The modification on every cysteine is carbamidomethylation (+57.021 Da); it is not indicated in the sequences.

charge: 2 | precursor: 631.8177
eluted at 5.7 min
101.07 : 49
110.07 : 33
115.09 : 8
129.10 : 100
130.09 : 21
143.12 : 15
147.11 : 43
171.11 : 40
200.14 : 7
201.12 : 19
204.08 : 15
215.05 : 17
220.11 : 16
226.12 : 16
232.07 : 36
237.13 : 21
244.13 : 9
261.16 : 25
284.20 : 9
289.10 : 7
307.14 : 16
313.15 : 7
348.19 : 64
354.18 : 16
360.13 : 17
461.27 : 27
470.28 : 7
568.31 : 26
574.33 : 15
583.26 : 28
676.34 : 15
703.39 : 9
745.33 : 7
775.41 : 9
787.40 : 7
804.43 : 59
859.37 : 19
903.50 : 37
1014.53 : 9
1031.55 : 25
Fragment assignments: 147.11: y1 +K; 703.39: y6; 804.43: y7 +T; 903.50: y8 +V; 1031.55: y9 +Q; 232.07: b2 +AC; 360.13: b3 +Q; 129.10: y1-H2O; 130.09: y1-NH3; 200.14: y2-H2O; 201.12: y2-NH3; 787.40: y7-NH3; 1014.53: y9-NH3; 204.08: a2; 101.07: immonium Q
Call: ACQVTQSRNAK 99%
Modified residues: only the fixed ones
Elemental formula: C49H87N19O18S
Calculated monoisotopic mass: 1261.6197 Da
Precursor error: +0.9 ppm
Matched intensity: 49%
Cleavages seen: 5 of 10
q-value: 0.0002
Measured neutral mass: 1261.621 Da

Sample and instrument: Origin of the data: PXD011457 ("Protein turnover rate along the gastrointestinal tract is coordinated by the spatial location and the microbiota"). Organism(s): Mus musculus. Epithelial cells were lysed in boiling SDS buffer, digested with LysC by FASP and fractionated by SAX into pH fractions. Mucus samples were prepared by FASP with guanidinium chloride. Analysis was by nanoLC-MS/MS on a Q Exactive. Sample details: fraction: SAX fraction pH 11. The data were collected using HCD fragmentation.